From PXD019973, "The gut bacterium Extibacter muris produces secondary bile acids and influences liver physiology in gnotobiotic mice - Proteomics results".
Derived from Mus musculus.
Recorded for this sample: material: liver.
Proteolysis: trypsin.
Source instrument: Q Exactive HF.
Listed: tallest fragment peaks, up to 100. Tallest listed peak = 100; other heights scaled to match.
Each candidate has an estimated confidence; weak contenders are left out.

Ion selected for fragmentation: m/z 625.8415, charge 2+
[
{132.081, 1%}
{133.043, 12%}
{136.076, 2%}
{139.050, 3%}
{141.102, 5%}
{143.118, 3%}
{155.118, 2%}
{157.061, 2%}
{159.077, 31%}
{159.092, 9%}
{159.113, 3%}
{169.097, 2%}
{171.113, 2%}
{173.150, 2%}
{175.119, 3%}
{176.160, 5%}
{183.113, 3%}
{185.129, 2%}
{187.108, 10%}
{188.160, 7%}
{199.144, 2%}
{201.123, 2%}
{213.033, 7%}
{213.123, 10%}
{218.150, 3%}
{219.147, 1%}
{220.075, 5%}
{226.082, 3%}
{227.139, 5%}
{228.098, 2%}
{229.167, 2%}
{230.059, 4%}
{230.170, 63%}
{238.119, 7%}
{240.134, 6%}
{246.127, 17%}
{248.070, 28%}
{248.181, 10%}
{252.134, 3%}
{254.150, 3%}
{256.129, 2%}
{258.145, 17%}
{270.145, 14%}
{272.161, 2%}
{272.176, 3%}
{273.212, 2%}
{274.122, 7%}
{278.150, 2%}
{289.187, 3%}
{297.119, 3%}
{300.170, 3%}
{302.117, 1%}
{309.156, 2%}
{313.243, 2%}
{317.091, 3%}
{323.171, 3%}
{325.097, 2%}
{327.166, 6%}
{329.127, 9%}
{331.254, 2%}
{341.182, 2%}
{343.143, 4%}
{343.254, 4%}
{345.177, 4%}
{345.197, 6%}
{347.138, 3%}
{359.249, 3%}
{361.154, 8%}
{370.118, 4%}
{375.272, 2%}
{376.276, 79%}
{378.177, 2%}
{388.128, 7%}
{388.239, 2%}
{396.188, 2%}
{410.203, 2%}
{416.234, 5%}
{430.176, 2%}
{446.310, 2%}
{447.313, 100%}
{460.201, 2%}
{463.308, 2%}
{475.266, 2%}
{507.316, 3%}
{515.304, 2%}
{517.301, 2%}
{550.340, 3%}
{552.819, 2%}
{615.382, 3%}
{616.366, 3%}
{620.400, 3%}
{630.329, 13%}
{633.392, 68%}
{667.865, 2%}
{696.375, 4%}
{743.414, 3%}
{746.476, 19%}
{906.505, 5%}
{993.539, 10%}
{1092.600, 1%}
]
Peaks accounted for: 376.276 (y1), 447.313 (y2), 633.392 (y3), 746.476 (y4), 906.505 (y5), 993.539 (y6), 1092.600 (y7), 159.077 (b2), 258.145 (b3), 345.177 (b4), 359.249 (y1-NH3), 615.382 (y3-H2O), 616.366 (y3-NH3), 240.134 (b3-H2O), 327.166 (b4-H2O), 143.118 (internal-AV-CO), 159.113 (internal-VS-CO), 169.097 (internal-VS-H2O), 171.113 (internal-AV), 187.108 (internal-VS), 220.075 (internal-SC[Carbamidomethyl]-CO), 230.059 (internal-SC[Carbamidomethyl]-H2O), 246.127 (internal-C[Carbamidomethyl]L-CO), 248.070 (internal-SC[Carbamidomethyl]), 272.176 (internal-LW-CO), 274.122 (internal-C[Carbamidomethyl]L), 300.170 (internal-LW), 329.127 (internal-VSC[Carbamidomethyl]-H2O), 343.143 (internal-SC[Carbamidomethyl]L-H2O), 347.138 (internal-VSC[Carbamidomethyl]), 361.154 (internal-SC[Carbamidomethyl]L), 460.201 (internal-C[Carbamidomethyl]LW), 133.043 (C(cam) immonium), 159.092 (W immonium), 230.170 (intact tag)
Peptide candidates:
- SAVSC[Carbamidomethyl]LWAK[TMT6plex]: 0.99
PTMs: carbamidomethylation on C5 and a TMT 6/10/11-plex tag on K9; Formula: C53[13C]4H92N13[15N]O15S; Precursor error: -0.6 ppm; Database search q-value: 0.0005; Observed mass: 1249.668 Da; Residues whose order the peaks leave open: S1-A2